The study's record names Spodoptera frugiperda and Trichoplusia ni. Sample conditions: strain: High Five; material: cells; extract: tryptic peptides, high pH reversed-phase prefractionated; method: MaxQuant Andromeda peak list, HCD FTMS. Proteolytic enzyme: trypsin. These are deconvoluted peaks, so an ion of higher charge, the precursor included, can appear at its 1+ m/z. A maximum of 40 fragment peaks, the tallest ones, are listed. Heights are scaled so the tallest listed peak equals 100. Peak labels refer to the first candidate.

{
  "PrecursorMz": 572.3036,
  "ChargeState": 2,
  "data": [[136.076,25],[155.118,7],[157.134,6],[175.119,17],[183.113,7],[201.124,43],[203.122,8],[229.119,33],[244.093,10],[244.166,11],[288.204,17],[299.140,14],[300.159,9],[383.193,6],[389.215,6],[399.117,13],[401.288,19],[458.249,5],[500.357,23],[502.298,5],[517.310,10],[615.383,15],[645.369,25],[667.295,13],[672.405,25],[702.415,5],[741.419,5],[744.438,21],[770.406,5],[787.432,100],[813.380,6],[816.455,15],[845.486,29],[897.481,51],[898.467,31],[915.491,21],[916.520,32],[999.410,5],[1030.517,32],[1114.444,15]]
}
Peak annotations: y(1) 175.119; a(2) 201.124; b(2) 229.119; DQ internal 244.093; y(2) 288.204; y(3) 401.288; y(8)²⁺ 458.249; y(4) 500.357; y(5) 615.383; y(6) 672.405; y(7)-NH3 770.406; y(7) 787.432; y(8)-H2O 897.481; y(8)-NH3 898.467; y(8) 915.491; y(9) 1030.517
Match: LDQN[Deamidated]GDVILR
Est. probability: 0.99
Alternatives: none close
Modifications: deamidation on N4 | Intensity explained: 60% | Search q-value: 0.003 | Source protein: MOXD1 homolog 1-like (LOC113499082, A0A7E5W3P6) | Position in protein: 86-95 | Taxon: Trichoplusia ni | Observed mass: 1142.593 Da | Order taken from the database: none